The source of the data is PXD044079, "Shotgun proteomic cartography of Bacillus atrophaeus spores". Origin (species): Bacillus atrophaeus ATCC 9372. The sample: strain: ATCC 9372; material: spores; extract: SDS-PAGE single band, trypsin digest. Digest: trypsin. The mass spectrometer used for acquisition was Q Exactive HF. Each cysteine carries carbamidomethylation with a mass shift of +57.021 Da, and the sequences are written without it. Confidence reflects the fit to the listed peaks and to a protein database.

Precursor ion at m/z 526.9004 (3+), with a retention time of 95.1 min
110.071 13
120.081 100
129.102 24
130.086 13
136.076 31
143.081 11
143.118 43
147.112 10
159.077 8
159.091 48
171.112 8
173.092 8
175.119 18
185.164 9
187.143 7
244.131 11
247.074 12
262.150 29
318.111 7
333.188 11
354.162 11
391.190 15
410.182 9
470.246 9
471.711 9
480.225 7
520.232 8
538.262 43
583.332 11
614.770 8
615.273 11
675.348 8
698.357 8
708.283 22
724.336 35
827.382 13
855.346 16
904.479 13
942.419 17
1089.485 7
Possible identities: {"KDEDGYFWFESR": 0.99}
Modified residues: none
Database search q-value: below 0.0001
Annotation:
110.071 13 ?
120.081 100 imm(F)
129.102 24 ?
130.086 13 ?
136.076 31 imm(Y)
143.081 11 ?
143.118 43 ?
147.112 10 ?
159.077 8 ?
159.091 48 imm(W)
171.112 8 ?
173.092 8 ?
175.119 18 y1
185.164 9 ?
187.143 7 ?
244.131 11 b2
247.074 12 ?
262.150 29 y2
318.111 7 ?
333.188 11 ?
354.162 11 y5-NH3++
391.190 15 y3
410.182 9 ?
470.246 9 ?
471.711 9 ?
480.225 7 ?
520.232 8 ?
538.262 43 y4
583.332 11 ?
614.770 8 ?
615.273 11 ?
675.348 8 ?
698.357 8 ?
708.283 22 b6
724.336 35 y5
827.382 13 ?
855.346 16 b7
904.479 13 ?
942.419 17 ?
1089.485 7 ?
Probably mixed in: GIMDAFDEDIHSAR (3+, m/z 526.24): b2 171.112, y3 333.188, y4 470.246, y5 583.332, y6 698.357